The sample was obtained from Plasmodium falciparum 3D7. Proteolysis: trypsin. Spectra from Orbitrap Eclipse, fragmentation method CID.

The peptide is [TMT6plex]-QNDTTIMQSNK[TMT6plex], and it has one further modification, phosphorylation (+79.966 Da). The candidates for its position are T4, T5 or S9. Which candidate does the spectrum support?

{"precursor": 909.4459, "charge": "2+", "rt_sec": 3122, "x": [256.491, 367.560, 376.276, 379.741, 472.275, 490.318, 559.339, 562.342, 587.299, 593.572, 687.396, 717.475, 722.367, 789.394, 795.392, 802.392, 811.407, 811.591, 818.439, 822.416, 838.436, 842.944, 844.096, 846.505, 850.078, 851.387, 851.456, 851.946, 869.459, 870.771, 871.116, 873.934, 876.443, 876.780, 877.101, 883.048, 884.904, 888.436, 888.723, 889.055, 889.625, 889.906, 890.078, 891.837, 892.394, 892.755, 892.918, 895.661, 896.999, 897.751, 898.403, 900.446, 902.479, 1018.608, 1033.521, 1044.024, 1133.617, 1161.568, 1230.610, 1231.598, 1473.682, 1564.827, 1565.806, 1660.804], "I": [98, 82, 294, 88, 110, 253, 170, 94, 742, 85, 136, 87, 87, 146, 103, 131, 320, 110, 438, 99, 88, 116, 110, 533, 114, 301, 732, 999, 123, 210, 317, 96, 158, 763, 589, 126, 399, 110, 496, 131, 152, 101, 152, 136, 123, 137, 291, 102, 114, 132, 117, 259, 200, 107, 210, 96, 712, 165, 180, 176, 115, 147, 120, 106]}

Site = S9; peptide = [TMT6plex]-QNDTTIMQS[Phospho]NK[TMT6plex]. With the modification on S9 there is a fit to b6+ at 902.479, b7+ at 1033.521 and b8+ at 1161.568; with it on T5 there is not. The signal assigned to b6+ at 902.479, b7+ at 1033.521 and b8+ at 1161.568 is compatible with S9 and not with T4.

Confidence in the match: 0.99
Peak identities: 376.276 -> y1+, 472.275 -> b2+, 490.318 -> y2+, 559.339 -> y3-H3PO4+, 587.299 -> b3+, 687.396 -> y4-H3PO4+, 789.394 -> b5+, 818.439 -> y5-H3PO4+, 898.403 -> y5-H2O+, 900.446 -> precursor-H2O++, 902.479 -> b6+, 1033.521 -> b7+, 1133.617 -> y8-H3PO4+, 1161.568 -> b8+, 1230.610 -> b9-H3PO4+, 1231.598 -> y8+